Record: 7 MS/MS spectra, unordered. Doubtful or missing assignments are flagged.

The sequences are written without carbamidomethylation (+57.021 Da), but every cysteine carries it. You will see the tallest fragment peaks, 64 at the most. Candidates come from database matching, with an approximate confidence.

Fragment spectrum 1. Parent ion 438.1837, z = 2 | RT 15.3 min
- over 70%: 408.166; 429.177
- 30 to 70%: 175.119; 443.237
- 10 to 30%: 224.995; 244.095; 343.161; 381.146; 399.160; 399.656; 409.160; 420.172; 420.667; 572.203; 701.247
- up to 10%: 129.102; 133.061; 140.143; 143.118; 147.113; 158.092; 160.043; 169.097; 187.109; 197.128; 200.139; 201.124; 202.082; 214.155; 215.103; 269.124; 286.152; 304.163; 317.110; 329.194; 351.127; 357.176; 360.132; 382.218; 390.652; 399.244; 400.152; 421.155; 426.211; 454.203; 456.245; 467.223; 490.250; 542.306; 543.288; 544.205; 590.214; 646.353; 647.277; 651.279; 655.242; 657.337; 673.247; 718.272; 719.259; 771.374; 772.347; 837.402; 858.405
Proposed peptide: not identified

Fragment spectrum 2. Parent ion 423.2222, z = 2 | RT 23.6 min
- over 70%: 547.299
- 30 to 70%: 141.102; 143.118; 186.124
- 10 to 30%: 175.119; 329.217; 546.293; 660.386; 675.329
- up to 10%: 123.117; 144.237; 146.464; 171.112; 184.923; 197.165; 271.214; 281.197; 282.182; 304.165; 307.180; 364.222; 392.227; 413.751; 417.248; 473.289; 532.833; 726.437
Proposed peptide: GLEELER
P(correct): 90%
Modifications: none
Precursor error: +0.9 ppm
Matched intensity: 27%
Source protein: Serpin B12 (SERPINB12, Q96P63)
Explained peaks:
  175.119 y1
  304.165 y2
  417.248 y3
  546.293 y4
  675.329 y5
  171.112 b2
  143.118 a2

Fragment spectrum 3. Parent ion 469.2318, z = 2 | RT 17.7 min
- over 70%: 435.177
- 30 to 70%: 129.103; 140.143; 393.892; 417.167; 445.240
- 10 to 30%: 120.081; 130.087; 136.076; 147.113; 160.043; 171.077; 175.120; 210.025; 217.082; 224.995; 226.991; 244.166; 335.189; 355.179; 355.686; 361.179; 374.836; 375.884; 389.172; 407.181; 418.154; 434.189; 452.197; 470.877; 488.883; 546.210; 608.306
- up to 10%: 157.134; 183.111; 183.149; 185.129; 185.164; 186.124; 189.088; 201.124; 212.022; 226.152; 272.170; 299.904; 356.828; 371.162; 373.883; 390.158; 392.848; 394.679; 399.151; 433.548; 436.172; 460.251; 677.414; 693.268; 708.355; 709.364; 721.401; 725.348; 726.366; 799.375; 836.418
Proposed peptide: TDLYPNSK
P(correct): 85%
Modifications: none
Precursor error: -6.6 ppm
Matched intensity: 18%
Source protein: Nucleolus and neural progenitor protein (NEPRO, Q6NW34)
Explained peaks:
  147.113 y1
  445.240 y4
  608.306 y5
  836.418 y7
  217.082 b2
  129.103 y1-H2O
  130.087 y1-NH3
  189.088 a2
  136.076 imm(Y)

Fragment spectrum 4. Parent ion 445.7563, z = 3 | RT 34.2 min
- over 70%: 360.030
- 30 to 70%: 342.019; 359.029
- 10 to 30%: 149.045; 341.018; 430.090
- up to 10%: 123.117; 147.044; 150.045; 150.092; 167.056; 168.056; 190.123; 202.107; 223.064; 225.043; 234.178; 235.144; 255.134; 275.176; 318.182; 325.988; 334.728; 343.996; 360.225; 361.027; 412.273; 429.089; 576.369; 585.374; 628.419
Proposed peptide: none found

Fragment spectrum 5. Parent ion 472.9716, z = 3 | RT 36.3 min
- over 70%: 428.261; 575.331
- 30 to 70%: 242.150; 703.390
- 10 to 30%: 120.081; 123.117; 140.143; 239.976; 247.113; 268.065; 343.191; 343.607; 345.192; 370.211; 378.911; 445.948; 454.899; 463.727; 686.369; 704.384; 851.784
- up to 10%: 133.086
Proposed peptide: not identified

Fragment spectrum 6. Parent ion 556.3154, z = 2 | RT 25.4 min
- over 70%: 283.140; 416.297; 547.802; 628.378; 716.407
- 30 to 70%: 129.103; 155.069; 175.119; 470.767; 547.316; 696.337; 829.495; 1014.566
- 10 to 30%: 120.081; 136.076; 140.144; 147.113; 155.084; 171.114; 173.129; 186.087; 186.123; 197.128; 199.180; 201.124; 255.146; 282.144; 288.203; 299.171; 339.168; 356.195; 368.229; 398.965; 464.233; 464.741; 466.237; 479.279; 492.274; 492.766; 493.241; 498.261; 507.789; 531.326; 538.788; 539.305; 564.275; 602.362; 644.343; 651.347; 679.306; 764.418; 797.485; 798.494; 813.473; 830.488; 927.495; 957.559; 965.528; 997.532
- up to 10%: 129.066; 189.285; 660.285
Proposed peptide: unassigned

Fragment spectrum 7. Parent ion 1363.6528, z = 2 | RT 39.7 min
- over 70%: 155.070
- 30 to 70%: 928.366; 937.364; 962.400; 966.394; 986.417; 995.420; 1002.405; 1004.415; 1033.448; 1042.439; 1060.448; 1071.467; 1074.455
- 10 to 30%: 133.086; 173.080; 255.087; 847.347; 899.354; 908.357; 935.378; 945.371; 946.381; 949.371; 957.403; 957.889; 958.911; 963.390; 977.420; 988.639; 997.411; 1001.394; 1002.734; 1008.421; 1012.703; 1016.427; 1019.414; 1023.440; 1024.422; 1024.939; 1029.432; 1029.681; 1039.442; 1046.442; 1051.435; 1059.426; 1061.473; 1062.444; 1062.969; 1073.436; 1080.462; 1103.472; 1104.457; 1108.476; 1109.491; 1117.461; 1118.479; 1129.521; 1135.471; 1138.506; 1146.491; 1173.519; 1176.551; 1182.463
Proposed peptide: none found

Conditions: Sampled organism(s): Homo sapiens. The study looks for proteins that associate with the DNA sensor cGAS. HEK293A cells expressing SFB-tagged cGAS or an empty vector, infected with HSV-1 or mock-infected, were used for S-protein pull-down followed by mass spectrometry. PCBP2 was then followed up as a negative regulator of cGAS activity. The sample: strain: HEK293A; material: cell lysate immunoprecipitate; extract: S-protein agarose pull-down, SDS-PAGE gel slices, trypsin digest. enzyme=trypsin. Recorded with HCD fragmentation (instrument: LTQ Orbitrap Elite).